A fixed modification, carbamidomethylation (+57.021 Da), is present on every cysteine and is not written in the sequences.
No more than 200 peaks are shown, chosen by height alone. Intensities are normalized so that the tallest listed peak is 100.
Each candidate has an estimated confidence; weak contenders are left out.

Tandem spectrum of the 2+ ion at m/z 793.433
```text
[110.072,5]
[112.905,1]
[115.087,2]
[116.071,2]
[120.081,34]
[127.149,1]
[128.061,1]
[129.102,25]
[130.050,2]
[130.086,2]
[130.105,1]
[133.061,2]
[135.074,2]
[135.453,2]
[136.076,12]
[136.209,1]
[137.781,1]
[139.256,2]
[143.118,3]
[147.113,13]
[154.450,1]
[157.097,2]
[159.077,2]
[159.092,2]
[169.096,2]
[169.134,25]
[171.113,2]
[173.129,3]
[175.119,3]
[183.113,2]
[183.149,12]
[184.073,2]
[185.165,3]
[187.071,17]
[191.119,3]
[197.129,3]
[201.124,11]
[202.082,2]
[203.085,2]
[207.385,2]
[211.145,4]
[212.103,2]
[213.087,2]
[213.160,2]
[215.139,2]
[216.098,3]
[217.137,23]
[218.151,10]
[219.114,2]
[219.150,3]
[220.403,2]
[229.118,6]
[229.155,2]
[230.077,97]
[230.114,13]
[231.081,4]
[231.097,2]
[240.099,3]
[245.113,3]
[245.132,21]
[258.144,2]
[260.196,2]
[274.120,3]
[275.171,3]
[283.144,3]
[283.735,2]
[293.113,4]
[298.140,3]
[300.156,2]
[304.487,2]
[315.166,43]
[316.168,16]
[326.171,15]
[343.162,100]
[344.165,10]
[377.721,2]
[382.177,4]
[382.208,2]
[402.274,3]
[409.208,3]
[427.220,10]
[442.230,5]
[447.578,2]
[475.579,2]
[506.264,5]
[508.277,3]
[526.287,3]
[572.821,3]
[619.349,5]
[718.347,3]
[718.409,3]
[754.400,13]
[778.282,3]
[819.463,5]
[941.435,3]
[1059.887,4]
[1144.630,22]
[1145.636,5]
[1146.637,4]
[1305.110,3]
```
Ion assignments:
| m/z | ion |
|---|---|
| 147.113 | y_1 |
| 260.196 | y_2 |
| 506.264 | y_4 |
| 619.349 | y_5 |
| 819.463 | y_7 |
| 1144.630 | y_10 |
| 572.821 | y_10^2 |
| 230.077 | b_2 |
| 343.162 | b_3 |
| 442.230 | b_4 |
| 129.102 | y_1-H2O |
| 130.086 | y_1-NH3 |
| 202.082 | a_2 |
| 315.166 | a_3 |
| 169.134 | internal-VP-CO |
| 173.129 | internal-TV-CO |
| 183.113 | internal-TV-H2O |
| 183.149 | internal-PL-CO |
| 185.165 | internal-LV-CO |
| 197.129 | internal-VP |
| 201.124 | internal-TV |
| 211.145 | internal-PL |
| 213.160 | internal-LV |
| 217.137 | internal-MI-CO |
| 229.118 | internal-LD |
| 245.132 | internal-MI |
| 326.171 | internal-PLD |
| 427.220 | internal-PLDT |
| 526.287 | internal-PLDTV |
| 130.105 | y_1-H2O iso1 |
| 231.081 | b_2 iso1 |
| 316.168 | a_3 iso1 |
| 344.165 | b_3 iso1 |
| 1145.636 | y_10 iso1 |
| 1146.637 | y_10 iso2 |
Best hit: [Carbamyl]-GELVPLDTVLDMIK [85%]
Modifications: carbamylation on the N-terminus
Share of listed intensity explained: 69%
Bond coverage: 8 of 13
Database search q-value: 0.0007
Measured neutral mass: 1584.851 Da
Order not shown by the fragments: G1-E2, P5-D7, T8-V9, D11-M12

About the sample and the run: The proteins had been digested by trypsin. The measurements used Q Exactive as the mass spectrometer and HCD for fragmentation.